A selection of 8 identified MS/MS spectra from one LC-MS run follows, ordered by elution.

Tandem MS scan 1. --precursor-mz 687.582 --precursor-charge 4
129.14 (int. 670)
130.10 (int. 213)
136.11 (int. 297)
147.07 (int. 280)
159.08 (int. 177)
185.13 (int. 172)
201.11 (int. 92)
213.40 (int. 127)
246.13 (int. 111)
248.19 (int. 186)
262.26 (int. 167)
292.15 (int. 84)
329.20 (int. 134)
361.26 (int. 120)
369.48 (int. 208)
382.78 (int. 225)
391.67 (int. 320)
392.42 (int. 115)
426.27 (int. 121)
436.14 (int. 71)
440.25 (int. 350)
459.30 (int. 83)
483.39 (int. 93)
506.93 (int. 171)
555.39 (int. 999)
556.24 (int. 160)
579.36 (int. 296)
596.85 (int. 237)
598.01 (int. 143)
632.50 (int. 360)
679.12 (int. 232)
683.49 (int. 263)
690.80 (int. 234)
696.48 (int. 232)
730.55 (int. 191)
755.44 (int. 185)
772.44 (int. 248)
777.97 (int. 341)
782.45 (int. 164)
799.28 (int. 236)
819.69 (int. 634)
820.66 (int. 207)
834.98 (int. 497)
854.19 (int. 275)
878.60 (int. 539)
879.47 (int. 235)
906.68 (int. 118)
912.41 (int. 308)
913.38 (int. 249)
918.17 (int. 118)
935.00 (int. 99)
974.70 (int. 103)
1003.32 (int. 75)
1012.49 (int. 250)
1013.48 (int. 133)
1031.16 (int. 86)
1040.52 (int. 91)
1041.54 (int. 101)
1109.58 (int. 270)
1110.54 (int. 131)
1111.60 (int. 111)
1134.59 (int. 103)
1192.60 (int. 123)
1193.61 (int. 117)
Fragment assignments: y1-H2O 129.14, immonium Y 136.11, y1 147.07, a2 159.08, y2 248.19, y3 361.26, b7²⁺ 391.67, b8²⁺ 440.25, y11²⁺ 632.50, b12²⁺ 679.12, y12²⁺ 696.48, y13²⁺ 777.97, b7 782.45, y14²⁺ 834.98, y15²⁺ 878.60, y16²⁺ 935.00, y10 1192.60
Proposed peptides:
#1 EGPHYTPPISNYQAPEGRYNDITK - 0.99
Modified residues: none | Matched intensity: 35% | Residues whose order the peaks leave open: E1-P7, P15-D21

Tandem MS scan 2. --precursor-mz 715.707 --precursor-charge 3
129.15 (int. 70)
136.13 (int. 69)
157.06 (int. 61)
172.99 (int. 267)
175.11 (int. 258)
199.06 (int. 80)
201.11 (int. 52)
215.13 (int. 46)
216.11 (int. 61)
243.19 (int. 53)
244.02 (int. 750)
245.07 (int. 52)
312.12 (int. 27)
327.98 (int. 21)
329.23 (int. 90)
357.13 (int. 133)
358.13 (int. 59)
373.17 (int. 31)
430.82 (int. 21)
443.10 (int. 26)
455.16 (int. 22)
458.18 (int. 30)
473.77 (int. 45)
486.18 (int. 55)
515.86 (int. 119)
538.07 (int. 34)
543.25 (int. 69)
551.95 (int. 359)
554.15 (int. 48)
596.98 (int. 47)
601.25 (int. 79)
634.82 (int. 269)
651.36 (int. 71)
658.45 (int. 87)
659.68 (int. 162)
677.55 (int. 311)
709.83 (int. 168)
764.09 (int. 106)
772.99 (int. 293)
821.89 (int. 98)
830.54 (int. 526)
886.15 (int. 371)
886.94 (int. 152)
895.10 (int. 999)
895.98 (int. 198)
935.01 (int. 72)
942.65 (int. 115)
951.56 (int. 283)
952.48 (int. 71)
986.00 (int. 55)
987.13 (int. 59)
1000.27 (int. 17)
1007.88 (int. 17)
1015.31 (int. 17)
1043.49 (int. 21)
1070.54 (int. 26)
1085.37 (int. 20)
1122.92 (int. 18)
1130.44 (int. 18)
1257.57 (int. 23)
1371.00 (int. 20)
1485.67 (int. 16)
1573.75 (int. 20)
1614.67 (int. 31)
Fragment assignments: immonium Y 136.13, y1-H2O 157.06, b2 172.99, y1 175.11, a3 216.11, b3 244.02, a4 329.23, b4 357.13, a5 458.18, b5 486.18, y12³⁺ 515.86, y8²⁺ 551.95, y14³⁺ 596.98, b6 601.25, y15³⁺ 634.82, y16³⁺ 658.45, y10²⁺ 659.68, y17³⁺ 677.55, p-H2O³⁺ 709.83, y12-H2O²⁺ 764.09, y12²⁺ 772.99, y13-NH3²⁺ or y13-H2O²⁺ 821.89, y13²⁺ 830.54, y14-H2O²⁺ 886.15, y14²⁺ 895.10, y15-H2O²⁺ 942.65, y15²⁺ 951.56, b17²⁺ 986.00, y16²⁺ 987.13, b10 1043.49
Proposed peptides:
#1 DGAIEDIITDLRNQPYRR - 0.99
Modified residues: none | Matched intensity: 80% | Residues whose order the peaks leave open: T9-D10, L11-R17

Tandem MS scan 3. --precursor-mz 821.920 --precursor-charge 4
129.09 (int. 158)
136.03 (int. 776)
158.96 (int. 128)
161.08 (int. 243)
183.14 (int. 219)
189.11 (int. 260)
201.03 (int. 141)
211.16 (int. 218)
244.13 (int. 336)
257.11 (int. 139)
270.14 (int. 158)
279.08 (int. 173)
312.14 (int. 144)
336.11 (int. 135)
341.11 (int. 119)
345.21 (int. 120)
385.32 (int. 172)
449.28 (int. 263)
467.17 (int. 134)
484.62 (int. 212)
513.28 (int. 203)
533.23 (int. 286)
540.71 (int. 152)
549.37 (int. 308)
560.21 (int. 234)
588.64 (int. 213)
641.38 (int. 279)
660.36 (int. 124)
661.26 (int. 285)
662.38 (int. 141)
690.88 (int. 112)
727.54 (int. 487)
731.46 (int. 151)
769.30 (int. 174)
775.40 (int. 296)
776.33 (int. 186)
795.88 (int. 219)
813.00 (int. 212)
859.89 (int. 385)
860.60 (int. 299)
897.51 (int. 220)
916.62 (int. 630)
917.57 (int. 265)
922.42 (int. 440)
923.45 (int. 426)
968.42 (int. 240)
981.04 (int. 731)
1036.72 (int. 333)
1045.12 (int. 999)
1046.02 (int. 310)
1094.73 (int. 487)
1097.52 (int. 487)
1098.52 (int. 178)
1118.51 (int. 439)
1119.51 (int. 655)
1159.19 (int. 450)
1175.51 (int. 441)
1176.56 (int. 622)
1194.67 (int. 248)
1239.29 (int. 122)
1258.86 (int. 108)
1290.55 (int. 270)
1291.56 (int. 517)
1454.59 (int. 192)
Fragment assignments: a1 129.09, b2²⁺ 136.03, immonium W 158.96, b4²⁺ 257.11, b2 270.14, b6²⁺ 385.32, b7²⁺ 449.28, b8²⁺ 484.62, b4 513.28, y5 533.23, b9²⁺ 549.37, b5 641.38, y6 661.26, y6+i 662.38, b12²⁺ 727.54, y12²⁺ 731.46, b6 769.30, y13²⁺ 795.88, y14²⁺ 859.89, b7 897.51, y15²⁺ 916.62, b8 968.42, y16²⁺ 981.04, y17²⁺ 1045.12, y18²⁺ 1094.73, b9 1097.52, b9+i 1098.52, y19²⁺ 1159.19, b19²⁺ or y10-NH3 1175.51, y20²⁺ 1194.67, b20²⁺ 1239.29, y21²⁺ 1258.86
Proposed peptides:
#1 RLGWQQQAEVQELQERLQQQFQAESAR - 0.99
Modified residues: none | Matched intensity: 55% | Residues whose order the peaks leave open: R1-L2, G3-W4, R16-Q20, A23-R27

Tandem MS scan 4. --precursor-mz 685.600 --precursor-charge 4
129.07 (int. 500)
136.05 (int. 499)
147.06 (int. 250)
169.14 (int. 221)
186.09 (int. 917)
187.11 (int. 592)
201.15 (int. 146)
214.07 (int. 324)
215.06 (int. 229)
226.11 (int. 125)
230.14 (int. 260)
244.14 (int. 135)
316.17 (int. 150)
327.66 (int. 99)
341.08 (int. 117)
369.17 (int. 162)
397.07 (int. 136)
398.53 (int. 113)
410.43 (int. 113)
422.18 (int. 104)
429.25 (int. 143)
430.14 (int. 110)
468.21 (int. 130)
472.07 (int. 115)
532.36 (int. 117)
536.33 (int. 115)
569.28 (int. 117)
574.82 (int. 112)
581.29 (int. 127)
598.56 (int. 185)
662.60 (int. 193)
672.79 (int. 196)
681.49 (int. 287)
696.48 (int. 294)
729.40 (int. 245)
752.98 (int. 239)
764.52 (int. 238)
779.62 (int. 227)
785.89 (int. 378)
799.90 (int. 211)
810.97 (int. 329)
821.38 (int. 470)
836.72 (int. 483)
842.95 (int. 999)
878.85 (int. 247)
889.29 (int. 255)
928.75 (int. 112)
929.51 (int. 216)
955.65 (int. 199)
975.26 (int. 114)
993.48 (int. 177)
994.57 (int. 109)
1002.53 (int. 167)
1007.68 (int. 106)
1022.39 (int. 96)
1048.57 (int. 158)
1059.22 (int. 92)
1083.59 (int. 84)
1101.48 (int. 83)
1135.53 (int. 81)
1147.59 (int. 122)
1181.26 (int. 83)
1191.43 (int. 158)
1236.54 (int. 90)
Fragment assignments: y1-H2O 129.07, immonium Y 136.05, y1 147.06, a2 186.09, b2 214.07, y6²⁺ 410.43, y3 422.18, b4 472.07, y4 569.28, y11²⁺ 696.48, y12²⁺ 752.98, y19³⁺ 799.90, y20³⁺ 842.95, y15²⁺ 955.65, b8 993.48, b8+i 994.57, y8 1048.57, y9 1147.59
Proposed peptides:
#1 NVEEETKYIELMIVNDHLM[+15.9949]FKK - 0.99
Modified residues: oxidation on M19 | Matched intensity: 39% | Residues whose order the peaks leave open: N1-V2, E5-K7, I9-E10, M12-I13, N15-D16, H17-L18, F20-K21

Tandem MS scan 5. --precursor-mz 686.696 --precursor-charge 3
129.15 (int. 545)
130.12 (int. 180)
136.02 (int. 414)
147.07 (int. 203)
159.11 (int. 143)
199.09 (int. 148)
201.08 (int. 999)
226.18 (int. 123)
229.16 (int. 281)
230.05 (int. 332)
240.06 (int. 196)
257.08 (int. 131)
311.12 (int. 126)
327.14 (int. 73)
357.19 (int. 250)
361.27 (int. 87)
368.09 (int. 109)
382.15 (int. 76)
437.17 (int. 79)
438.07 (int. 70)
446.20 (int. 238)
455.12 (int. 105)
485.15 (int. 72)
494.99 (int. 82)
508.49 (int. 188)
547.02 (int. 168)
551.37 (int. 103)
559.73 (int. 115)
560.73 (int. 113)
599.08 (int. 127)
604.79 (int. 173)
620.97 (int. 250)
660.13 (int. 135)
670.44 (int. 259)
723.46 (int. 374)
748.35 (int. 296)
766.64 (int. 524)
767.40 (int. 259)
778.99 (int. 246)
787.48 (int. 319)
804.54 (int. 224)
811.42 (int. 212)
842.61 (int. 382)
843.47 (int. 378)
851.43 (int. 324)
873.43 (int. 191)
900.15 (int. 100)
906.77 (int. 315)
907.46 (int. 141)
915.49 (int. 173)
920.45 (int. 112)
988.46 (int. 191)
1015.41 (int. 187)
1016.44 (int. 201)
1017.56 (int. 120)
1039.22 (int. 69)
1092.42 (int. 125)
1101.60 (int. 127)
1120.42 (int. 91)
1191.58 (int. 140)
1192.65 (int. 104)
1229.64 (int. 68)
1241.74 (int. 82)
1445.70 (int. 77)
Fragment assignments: y1-H2O 129.15, y1 147.07, a2 201.08, b2 229.16, b3 357.19, y10³⁺ 368.09, y8²⁺ 437.17, y4 446.20, b4 485.15, y9²⁺ 494.99, y10²⁺ 551.37, y6-NH3 670.44, y13²⁺ 723.46, y14²⁺ 787.48, y15-H2O²⁺ 842.61, y15²⁺ 851.43, y8 873.43, y16²⁺ 915.49, y9 988.46, y10 1101.60, y11 1229.64, y13 1445.70
Proposed peptides:
#1 DLQQQSEQLDSVLKGLEK - 0.99
Modified residues: none | Matched intensity: 42% | Residues whose order the peaks leave open: D1-L2, S6-E7, S11-K14, G15-E17

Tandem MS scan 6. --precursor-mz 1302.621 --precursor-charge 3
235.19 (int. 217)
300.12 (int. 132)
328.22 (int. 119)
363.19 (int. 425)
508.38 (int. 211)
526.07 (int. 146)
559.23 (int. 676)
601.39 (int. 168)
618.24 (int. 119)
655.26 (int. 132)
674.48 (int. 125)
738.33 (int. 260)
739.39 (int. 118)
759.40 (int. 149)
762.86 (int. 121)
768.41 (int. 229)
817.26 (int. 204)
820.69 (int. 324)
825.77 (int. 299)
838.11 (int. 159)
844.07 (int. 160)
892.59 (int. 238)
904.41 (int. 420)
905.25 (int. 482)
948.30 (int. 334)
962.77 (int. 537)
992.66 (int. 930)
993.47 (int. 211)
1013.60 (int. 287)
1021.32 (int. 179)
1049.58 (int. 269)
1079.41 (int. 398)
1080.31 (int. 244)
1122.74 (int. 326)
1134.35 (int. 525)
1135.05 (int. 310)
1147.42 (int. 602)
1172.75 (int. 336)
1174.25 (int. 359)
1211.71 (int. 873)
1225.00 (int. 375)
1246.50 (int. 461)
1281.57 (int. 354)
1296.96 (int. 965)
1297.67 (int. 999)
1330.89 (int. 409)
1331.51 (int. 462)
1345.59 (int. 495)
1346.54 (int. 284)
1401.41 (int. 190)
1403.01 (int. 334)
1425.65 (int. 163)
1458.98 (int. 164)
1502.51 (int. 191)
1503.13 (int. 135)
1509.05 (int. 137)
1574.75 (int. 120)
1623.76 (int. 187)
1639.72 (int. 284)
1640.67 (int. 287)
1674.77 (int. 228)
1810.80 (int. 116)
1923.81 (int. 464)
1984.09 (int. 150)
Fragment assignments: y5 559.23, b13²⁺ 762.86, b14²⁺ 820.69, y8 904.41, b16²⁺ 905.25, y17²⁺ 992.66, b19²⁺ 1079.41, y20²⁺ 1134.35, y10 1147.42, y31³⁺ 1211.71, b21²⁺ 1225.00, y11 1246.50, b22²⁺ 1281.57, b23²⁺ 1330.89, y12 1345.59, y12+i 1346.54, y27²⁺ 1509.05, b14 1639.72, b14+i 1640.67, b29²⁺ 1674.77
Proposed peptides:
#1 ASDDWWEGRHNGIDGLIPHQYIVVQDTEDGVVER - 0.90
Modified residues: none | Matched intensity: 43% | Residues whose order the peaks leave open: A1-D3, D4-E7, G8-I13, G15-L16, P18-H19, Q20-Y21, Q25-D26, T27-D29, G30-R34

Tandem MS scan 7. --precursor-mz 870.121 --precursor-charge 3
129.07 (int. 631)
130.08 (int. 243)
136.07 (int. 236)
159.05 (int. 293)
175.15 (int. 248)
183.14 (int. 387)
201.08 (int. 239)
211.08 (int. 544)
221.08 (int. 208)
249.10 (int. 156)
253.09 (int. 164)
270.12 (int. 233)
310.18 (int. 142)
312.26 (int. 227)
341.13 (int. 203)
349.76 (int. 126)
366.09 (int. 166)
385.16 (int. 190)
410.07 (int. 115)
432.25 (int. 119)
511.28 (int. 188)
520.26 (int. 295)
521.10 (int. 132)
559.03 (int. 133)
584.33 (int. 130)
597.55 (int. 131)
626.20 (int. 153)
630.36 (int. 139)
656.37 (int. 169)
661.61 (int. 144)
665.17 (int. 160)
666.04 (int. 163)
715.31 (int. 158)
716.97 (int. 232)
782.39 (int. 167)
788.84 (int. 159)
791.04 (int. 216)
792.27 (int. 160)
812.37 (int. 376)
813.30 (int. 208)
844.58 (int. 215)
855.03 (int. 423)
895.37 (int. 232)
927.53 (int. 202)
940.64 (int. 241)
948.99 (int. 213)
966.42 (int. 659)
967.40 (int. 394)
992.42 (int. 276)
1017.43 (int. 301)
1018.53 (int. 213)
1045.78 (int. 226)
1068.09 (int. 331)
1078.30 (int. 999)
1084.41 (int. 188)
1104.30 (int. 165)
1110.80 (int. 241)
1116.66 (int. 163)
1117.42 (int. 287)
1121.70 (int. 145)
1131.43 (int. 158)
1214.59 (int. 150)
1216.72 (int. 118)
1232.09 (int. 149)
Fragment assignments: y1-H2O 129.07, immonium W 159.05, b5²⁺ 270.12, a5 511.28, y6 630.36, b8 782.39, b18-H2O²⁺ 844.58, b9 895.37, b10 966.42, b10+i 967.40, y9 1017.43, y10 1116.66
Proposed peptides:
#1 [+42.0106]-AVARVDGALAPGEGSVVNWSGQGLQK - 0.99
Modified residues: acetylation on the N-terminus | Matched intensity: 24% | Residues whose order the peaks leave open: A1-V5, D6-A8, P11-V16, N18-S20, G21-K26

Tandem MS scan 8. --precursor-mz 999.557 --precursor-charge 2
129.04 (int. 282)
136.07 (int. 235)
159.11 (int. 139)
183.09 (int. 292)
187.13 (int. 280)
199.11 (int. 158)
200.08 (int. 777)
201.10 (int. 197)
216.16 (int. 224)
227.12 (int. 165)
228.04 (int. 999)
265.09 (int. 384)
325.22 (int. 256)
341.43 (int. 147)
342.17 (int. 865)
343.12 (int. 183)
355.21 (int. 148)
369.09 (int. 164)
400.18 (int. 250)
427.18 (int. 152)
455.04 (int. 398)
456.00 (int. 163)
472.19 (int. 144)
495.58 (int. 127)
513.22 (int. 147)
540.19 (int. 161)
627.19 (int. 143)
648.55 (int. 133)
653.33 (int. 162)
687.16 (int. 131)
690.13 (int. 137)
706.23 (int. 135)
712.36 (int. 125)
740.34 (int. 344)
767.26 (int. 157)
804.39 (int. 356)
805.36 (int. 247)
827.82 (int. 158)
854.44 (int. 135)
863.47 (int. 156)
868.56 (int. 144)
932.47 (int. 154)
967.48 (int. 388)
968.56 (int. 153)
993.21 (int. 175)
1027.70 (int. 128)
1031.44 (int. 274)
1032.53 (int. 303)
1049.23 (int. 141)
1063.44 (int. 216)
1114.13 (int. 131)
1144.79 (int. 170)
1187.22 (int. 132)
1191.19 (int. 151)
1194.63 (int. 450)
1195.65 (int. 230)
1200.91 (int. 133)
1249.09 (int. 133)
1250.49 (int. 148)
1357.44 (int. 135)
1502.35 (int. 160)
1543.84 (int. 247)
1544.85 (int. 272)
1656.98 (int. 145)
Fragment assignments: a2 200.08, b2 228.04, y2 265.09, b3-NH3 325.22, b3 342.17, a4 427.18, b4 455.04, b4+i 456.00, b6 627.19, a7 712.36, b7 740.34, y7 804.39, b8 854.44, b9 967.48, b9+i 968.56, y9 1031.44, b11 1194.63, b11+i 1195.65, y14 1543.84, y14+i 1544.85, y15 1656.98
Proposed peptides:
#1 NINIGDLNIKVPNLSQFV - 0.99
Modified residues: none | Matched intensity: 49% | Residues whose order the peaks leave open: N1-I2, G5-D6, K10-V11, P12-Q16, F17-V18

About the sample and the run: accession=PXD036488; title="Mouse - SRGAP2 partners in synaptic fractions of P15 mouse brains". Organism(s): Mus musculus. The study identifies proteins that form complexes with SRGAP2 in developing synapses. Conditions of this sample: strain: Swiss; material: brain synaptic membrane fraction; time: postnatal day 15; extract: co-immunoprecipitation, on-bead tryptic digest. enzyme=trypsin. MS2 spectra: HCD, acquired on Orbitrap Fusion. MS2 resolution: low (0.5 m/z tolerance).